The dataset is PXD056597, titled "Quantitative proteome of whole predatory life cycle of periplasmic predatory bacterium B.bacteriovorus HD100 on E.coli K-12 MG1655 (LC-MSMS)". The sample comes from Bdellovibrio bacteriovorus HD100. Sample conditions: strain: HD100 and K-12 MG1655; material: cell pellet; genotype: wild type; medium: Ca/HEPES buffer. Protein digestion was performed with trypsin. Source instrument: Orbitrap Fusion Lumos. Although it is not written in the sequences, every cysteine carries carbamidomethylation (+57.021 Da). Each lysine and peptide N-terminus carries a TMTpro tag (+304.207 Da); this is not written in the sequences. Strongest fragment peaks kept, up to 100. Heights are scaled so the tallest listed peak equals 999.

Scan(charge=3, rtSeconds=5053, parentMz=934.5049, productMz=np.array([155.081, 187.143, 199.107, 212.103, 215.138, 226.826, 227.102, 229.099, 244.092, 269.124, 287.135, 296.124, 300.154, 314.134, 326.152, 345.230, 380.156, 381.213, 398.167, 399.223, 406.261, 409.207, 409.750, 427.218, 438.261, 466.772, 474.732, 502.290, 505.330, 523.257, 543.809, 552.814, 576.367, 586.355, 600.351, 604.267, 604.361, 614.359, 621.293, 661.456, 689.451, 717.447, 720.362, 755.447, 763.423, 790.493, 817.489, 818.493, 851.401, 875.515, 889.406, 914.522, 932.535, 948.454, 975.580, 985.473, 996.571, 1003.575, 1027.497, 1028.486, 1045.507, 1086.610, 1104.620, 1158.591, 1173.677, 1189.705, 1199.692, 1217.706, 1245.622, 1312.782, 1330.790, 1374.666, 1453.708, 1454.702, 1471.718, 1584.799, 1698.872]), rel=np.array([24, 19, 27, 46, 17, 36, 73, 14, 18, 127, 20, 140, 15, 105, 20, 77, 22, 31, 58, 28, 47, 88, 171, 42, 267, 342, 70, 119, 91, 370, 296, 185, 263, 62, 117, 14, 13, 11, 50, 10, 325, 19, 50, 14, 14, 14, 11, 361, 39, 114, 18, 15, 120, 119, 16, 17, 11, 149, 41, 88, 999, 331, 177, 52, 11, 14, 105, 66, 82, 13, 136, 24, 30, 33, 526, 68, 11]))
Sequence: TVALEGGATILPESLPPMVNTSSGR
Chance of being right: 99%
Not ruled out: nothing close
PTMs: only the fixed ones
Molecular formula: C115[13C]7H206N30[15N]2O40S
Calculated mass: 2800.4965 Da
Mass error: -1.3 ppm
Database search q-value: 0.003
Source protein: Regulator protein pilR (pilR, Q6MMW0)
Position in protein: 370-394
Neutral mass: 2800.493 Da
Fragment ions: {"187.143": "int(TI-CO)", "199.107": "int(PE-CO)", "215.138": "int(TI)", "227.102": "int(PE)", "229.099": "int(PM)", "244.092": "int(EGG)", "287.135": "int(GGAT)", "296.124": "int(PES-H2O)", "300.154": "int(LEG)", "314.134": "int(PES)", "326.152": "int(PPM)", "406.261": "b(1)", "427.218": "int(LPES)", "474.732": "y(9)(2+)", "505.330": "b(2)", "523.257": "y(10)(2+)", "576.367": "b(3)", "604.267": "y(6)-NH3", "621.293": "y(6)", "661.456": "a(4)", "689.451": "b(4)", "720.362": "y(7)", "790.493": "a(5)", "818.493": "b(5)", "851.401": "y(8)", "875.515": "b(6)", "914.522": "b(7)-H2O", "932.535": "b(7)", "948.454": "y(9)", "975.580": "a(8)", "1003.575": "b(8)", "1027.497": "y(10)-H2O", "1028.486": "y(10)-NH3", "1045.507": "y(10)", "1086.610": "b(9)-H2O", "1104.620": "b(9)", "1158.591": "y(11)", "1189.705": "a(10)", "1199.692": "b(10)-H2O", "1217.706": "b(10)", "1245.622": "y(12)", "1312.782": "b(11)-H2O", "1330.790": "b(11)", "1374.666": "y(13)", "1453.708": "y(14)-H2O", "1454.702": "y(14)-NH3", "1471.718": "y(14)", "1584.799": "y(15)"}